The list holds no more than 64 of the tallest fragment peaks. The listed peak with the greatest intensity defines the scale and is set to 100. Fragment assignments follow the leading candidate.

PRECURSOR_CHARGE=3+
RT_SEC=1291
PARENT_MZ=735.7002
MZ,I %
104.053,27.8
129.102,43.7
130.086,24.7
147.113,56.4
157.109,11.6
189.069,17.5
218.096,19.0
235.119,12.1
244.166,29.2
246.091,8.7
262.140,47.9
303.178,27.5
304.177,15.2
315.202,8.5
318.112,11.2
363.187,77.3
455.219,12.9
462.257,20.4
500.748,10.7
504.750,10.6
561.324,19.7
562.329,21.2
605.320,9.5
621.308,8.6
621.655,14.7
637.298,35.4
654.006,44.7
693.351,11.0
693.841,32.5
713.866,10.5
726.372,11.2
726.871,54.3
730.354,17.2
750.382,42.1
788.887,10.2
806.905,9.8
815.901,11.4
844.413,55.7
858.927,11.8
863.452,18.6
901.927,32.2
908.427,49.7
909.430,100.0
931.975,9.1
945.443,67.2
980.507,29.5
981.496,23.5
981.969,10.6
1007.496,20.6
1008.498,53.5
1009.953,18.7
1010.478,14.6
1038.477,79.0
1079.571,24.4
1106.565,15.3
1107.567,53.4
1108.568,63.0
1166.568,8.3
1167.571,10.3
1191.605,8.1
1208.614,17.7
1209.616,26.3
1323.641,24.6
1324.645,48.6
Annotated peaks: {"147.113": "y1+", "244.166": "y2+", "315.202": "y3+", "806.905": "y14++", "863.452": "y15++", "931.975": "y16++", "621.655": "y16+++", "980.507": "y17++", "654.006": "y17+++", "246.091": "b2+", "788.887": "b14++", "129.102": "y1-H2O+", "130.086": "y1-NH3+", "218.096": "a2+"}
Best candidate: C[+71.0371]APHLEDRPGTSQIWQAPK
Match probability: 40%
Close rivals: something unlisted, 60%
Observed mass: 2204.079 Da

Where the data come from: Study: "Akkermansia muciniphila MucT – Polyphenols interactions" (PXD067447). Biological source: Akkermansia muciniphila ATCC BAA-835. Experimental condition: strain: MucT (ATCC BAA-835); material: cells; medium: basal medium; treatment: vehicle control; time: 21 h. The proteins had been digested by trypsin. How were the spectra acquired? On Orbitrap Exploris 480, using HCD.